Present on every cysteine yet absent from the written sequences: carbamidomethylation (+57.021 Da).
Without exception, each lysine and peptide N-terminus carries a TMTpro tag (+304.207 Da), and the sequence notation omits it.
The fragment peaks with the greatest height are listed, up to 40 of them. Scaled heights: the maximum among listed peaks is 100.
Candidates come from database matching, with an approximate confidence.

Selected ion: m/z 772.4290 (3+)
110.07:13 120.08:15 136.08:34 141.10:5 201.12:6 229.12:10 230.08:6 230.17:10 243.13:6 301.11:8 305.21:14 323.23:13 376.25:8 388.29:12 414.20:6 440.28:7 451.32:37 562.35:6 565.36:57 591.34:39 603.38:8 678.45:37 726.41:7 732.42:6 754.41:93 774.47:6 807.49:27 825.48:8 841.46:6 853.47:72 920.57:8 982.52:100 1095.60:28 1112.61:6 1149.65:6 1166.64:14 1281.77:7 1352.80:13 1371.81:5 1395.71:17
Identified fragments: 451.32 -> y1, 565.36 -> y2, 678.45 -> y3, 807.49 -> y4, 920.57 -> y5, 1149.65 -> y7, 376.25 -> b1, 591.34 -> b3, 754.41 -> b4, 853.47 -> b5, 982.52 -> b6, 1095.60 -> b7, 1166.64 -> b8, 1395.71 -> b10, 726.41 -> a4, 825.48 -> a5, 201.12 -> int. VE-CO, 229.12 -> int. VE, 230.08 -> int. ND, 243.13 -> int. EL, 301.11 -> int. AND, 414.20 -> int. LAND, 136.08 -> immonium Y, 305.21 -> cleaved tag
Putative peptide: ASQYVELANDLEINK
Confidence: 99%
PTMs: only the fixed ones
Theoretical neutral mass: 2314.2666 Da
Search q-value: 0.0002
Species: Rattus norvegicus
Observed mass: 2314.265 Da
Order not shown by the fragments: S2-Q3, N9-D10

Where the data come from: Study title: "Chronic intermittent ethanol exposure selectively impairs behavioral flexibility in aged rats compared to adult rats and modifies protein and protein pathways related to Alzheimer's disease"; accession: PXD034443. The sample was obtained from Rattus norvegicus. Sample details: material: hippocampus; time: young adult (8 weeks old at start); tmt mix: ethanol gavage and water gavage rats; fraction: 22. The proteins were cleaved with trypsin. Spectra from Q Exactive HF.